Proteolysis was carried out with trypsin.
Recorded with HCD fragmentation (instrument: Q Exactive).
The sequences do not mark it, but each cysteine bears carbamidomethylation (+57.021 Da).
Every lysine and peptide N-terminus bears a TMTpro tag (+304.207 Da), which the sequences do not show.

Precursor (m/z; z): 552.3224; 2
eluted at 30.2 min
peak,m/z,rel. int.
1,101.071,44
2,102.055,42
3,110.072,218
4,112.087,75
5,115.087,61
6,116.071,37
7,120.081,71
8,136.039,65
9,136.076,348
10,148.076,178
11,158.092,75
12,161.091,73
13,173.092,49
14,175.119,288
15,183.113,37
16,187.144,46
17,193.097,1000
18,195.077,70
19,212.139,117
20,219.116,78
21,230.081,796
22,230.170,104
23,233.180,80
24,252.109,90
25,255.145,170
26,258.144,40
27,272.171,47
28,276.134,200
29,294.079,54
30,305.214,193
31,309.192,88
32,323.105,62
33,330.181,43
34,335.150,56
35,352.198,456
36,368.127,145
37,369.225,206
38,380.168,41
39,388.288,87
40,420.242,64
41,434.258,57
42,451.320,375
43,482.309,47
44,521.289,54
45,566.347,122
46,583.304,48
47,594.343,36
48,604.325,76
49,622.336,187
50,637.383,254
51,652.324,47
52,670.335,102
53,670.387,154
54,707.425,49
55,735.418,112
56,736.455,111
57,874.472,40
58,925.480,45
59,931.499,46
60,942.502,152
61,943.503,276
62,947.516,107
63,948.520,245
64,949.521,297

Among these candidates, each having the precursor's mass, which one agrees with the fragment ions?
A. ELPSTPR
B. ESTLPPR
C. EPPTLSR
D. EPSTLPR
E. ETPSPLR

B: ESTLPPR. Looking at matched b and y ions, we get 4 for A, 9 for B, 3 for C, 4 for D and 3 for E.

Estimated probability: 99%
Peaks accounted for: y3-NH3 (352.20), y1 (175.12), y3 (369.23), intact tag (305.21), b3 (622.34), y2-NH3 (255.15), y6 (670.39), b4 (735.42), b3-H2O (604.33), imm. R-NH3 (112.09), y1-NH3 (158.09), b1 (434.26), b2 (521.29), a4 (707.43), y4 (482.31), y2 (272.17), imm. E (102.06), a3 (594.34)